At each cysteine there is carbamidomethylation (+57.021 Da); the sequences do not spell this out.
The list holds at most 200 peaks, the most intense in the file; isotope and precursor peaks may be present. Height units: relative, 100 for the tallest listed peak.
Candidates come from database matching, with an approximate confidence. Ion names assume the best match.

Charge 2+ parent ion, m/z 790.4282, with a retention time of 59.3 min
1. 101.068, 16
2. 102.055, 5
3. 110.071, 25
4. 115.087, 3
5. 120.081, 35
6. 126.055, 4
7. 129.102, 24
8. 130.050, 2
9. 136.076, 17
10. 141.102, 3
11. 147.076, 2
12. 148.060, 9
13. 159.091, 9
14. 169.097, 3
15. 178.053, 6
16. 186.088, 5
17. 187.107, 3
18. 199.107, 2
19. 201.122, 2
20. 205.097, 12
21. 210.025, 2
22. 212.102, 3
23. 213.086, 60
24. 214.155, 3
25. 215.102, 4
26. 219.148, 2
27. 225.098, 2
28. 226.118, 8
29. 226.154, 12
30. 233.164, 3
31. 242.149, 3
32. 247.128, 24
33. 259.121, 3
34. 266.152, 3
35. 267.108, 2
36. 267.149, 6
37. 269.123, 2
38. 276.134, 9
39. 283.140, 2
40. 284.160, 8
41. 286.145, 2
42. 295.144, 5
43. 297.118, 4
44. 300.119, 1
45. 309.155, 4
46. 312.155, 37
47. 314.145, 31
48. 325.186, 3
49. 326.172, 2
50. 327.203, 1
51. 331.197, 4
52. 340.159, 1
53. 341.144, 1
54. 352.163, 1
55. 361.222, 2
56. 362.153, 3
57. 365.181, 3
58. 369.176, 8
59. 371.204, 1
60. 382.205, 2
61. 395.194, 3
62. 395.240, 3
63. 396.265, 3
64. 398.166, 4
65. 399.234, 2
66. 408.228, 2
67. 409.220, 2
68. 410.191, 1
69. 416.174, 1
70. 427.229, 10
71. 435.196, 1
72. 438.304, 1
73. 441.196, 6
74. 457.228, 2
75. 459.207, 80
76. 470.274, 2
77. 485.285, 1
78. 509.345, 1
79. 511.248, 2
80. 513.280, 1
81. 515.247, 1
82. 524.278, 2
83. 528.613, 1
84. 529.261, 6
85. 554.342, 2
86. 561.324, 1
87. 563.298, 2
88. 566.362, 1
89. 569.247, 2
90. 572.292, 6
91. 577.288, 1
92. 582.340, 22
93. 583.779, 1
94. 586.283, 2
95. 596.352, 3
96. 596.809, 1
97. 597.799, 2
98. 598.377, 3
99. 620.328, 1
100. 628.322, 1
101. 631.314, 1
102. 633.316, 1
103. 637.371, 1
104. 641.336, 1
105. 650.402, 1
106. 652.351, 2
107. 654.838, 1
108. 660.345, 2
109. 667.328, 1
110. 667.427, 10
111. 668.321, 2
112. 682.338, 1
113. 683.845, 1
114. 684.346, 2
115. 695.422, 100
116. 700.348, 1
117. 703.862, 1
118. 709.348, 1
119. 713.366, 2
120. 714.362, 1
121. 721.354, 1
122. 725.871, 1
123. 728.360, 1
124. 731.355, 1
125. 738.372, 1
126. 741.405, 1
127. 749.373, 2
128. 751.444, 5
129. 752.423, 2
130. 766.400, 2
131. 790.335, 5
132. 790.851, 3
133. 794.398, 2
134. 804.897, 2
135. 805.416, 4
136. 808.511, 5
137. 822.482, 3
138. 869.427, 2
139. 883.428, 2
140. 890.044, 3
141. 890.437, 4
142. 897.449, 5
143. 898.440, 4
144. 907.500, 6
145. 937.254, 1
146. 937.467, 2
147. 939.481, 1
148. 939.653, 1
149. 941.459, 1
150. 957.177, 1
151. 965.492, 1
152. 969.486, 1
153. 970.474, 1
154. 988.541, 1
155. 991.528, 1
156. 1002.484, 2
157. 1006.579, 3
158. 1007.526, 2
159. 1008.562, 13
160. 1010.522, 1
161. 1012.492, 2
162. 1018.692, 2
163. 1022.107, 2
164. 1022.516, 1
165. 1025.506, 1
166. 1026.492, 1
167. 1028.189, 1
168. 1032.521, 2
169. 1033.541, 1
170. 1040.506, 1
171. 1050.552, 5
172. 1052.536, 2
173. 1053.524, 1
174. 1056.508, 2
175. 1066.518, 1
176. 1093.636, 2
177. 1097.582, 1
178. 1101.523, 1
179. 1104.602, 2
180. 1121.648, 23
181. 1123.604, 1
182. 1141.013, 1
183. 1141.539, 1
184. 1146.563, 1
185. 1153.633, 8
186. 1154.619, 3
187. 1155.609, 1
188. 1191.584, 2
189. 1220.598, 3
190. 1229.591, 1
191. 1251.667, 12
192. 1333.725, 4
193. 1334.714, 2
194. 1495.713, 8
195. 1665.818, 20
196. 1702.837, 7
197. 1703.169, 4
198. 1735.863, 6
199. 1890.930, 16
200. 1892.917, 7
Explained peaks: 148.060: y1+ +E; 247.128: y2+ +V; 362.153: y3+ +D; 459.207: y4+ +P; 572.292: y5+ +I; 1153.633: y10+; 186.088: b2+ +AN; 314.145: b3+ +Q; 427.229: b4+ +I; 524.278: b5+ +P; 751.444: b7+ +KV; 822.482: b8+ +A; 1008.562: b9+ +W; 1121.648: b10+ +I; 561.324: b10++; 1333.725: b12+ +PD; 130.050: y1-H2O+; 441.196: y4-H2O+; 297.118: b3-NH3+; 409.220: b4-H2O+; 991.528: b9-NH3+; 399.234: a4+; 312.155: internal PDV; 326.172: internal IPD; 371.204: internal AWI; 438.304: internal IPKV; 470.274: internal VAWI; 485.285: internal KVAW; 582.340: internal PKVAW; 695.422: internal PKVAWI; 102.055: imm(E); 159.091: imm(W)
Likeliest peptide: ANQIPKVAWIPDVE
Confidence: 99%
Theoretical neutral mass: 1578.8406 Da | Matched intensity: 40% | Backbone bonds with an ion: 11 of 13 | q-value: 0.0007 | Protein: Secretogranin-2 (Scg2, Q03517) | Residues: 477-490 | Residues whose order the peaks leave open: A1-N2, K6-V7

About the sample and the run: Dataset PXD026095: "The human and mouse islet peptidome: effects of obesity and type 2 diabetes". The study's record names Homo sapiens and Mus musculus. The peptides were measured without protease digestion. Instrument: Q Exactive.